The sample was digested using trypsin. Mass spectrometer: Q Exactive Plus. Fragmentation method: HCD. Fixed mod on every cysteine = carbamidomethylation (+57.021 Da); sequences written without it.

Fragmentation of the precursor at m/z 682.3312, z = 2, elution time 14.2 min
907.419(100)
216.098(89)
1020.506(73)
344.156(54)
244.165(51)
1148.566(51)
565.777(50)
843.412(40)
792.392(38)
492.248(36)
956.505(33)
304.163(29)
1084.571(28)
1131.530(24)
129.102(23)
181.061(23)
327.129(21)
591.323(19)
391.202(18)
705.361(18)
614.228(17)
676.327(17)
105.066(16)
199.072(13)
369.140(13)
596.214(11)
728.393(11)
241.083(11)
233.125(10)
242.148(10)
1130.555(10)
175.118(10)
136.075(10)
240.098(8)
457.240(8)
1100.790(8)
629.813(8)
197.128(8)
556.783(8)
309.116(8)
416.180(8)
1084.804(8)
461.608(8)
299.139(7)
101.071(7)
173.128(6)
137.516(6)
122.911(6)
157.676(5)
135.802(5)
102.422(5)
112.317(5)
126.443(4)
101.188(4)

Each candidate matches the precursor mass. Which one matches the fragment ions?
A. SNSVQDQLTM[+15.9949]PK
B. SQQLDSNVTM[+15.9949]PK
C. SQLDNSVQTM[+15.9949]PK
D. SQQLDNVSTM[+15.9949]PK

Best fit: B

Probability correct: 99%
Fragment matches: 244.165 [y2], 391.202 [y3], 492.248 [y4], 591.323 [y5], 705.361 [y6], 792.392 [y7], 907.419 [y8], 1020.506 [y9], 1148.566 [y10], 216.098 [b2], 344.156 [b3], 457.240 [b4], 129.102 [y1-H2O], 728.393 [y7-CH4SO], 956.505 [y9-CH4SO], 1084.571 [y10-CH4SO], 1130.555 [y10-H2O], 1131.530 [y10-NH3], 565.777 [y10-H2O++], 629.813 [y11-H2O++], 199.072 [b2-NH3], 327.129 [b3-NH3], 242.148 [int. QL], 416.180 [int. DSNV], 101.071 [imm Q]